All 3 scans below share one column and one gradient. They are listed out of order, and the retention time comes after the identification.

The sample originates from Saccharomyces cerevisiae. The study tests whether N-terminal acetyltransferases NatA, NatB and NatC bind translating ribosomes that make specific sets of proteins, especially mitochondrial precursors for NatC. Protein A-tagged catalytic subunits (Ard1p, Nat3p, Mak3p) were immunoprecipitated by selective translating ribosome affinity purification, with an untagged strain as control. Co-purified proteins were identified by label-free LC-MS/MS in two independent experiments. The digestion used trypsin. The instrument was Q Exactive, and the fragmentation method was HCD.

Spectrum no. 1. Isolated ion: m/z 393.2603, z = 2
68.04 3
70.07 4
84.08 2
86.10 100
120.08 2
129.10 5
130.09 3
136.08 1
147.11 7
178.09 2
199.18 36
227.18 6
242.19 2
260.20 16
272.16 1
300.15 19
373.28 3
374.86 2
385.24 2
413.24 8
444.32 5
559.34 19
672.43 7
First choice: LLDAILK [confident, 98%]
Ion assignments: 84.08 (imm K-NH3), 86.10 (imm L/I), 129.10 (y(1)-H2O), 130.09 (y(1)-NH3), 147.11 (y(1)), 199.18 (a(2)), 227.18 (b(2)), 242.19 (y(2)-H2O), 260.20 (y(2)), 300.15 (internal LDA), 373.28 (y(3)), 385.24 (a(4)), 413.24 (b(4)), 444.32 (y(4)), 559.34 (y(5)), 672.43 (y(6))
Eluted at 49.2 min

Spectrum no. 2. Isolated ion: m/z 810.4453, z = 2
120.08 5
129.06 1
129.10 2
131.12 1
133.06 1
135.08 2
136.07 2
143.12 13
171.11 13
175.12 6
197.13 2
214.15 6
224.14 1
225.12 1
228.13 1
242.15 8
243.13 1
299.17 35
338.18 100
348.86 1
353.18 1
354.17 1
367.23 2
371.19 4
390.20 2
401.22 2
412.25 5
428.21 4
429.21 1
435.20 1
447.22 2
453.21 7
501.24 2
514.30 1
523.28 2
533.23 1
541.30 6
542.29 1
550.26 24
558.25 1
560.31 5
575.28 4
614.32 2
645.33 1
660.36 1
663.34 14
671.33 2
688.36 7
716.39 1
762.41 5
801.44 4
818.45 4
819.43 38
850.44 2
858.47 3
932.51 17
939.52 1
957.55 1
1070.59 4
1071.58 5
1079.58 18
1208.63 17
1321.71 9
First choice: GIQIEFLGVLPN[+0.9840]YR [confident, 99%]
Ion assignments: 120.08 (imm F), 136.07 (imm Y), 143.12 (a(2)), 171.11 (b(2)), 175.12 (y(1)), 214.15 (internal IQ-CO), 225.12 (internal IE-H2O), 242.15 (internal IQ), 243.13 (internal IE), 299.17 (b(3)), 338.18 (y(2)), 353.18 (internal QIE-H2O), 367.23 (internal GVLP), 371.19 (internal QIE), 390.20 (internal IEF), 412.25 (b(4)), 435.20 (y(3)-H2O), 447.22 (internal EFLG), 453.21 (y(3)), 523.28 (b(5)-H2O), 533.23 (y(4)-NH3), 541.30 (b(5)), 550.26 (y(4)), 660.36 (a(6)), 663.34 (y(5)), 671.33 (b(6)-NH3), 688.36 (b(6)), 762.41 (y(6)), 801.44 (b(7)), 819.43 (y(7)), 858.47 (b(8)), 932.51 (y(8)), 939.52 (b(9)-H2O), 1079.58 (y(9)), 1208.63 (y(10)), 1321.71 (y(11))
Eluted at 76.2 min

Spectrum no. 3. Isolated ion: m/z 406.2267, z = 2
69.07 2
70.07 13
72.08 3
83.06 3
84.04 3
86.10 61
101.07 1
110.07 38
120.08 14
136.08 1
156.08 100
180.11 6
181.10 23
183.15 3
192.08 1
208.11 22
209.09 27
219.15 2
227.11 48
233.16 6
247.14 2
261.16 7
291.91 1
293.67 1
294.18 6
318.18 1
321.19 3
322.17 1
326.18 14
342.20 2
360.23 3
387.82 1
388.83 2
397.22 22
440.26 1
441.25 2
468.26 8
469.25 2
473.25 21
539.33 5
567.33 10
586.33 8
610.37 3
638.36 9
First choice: QPIFVAH [confident, 99%]
Ion assignments: 70.07 (imm P), 72.08 (imm V), 84.04 (imm Q-NH3), 86.10 (imm L/I), 101.07 (a(1)), 110.07 (imm H), 120.08 (imm F), 156.08 (y(1)), 208.11 (b(2)-H2O), 209.09 (b(2)-NH3), 219.15 (internal FV-CO), 227.11 (y(2)), 233.16 (internal IF-CO), 247.14 (internal FV), 261.16 (internal IF), 293.67 (y(5)++), 318.18 (internal FVA), 321.19 (b(3)-H2O), 322.17 (b(3)-NH3), 326.18 (y(3)), 342.20 (y(6)++), 360.23 (internal IFV), 397.22 (precursor-H2O++), 468.26 (b(4)-H2O), 473.25 (y(4)), 567.33 (b(5)-H2O), 586.33 (y(5)), 638.36 (b(6)-H2O)
Eluted at 30.8 min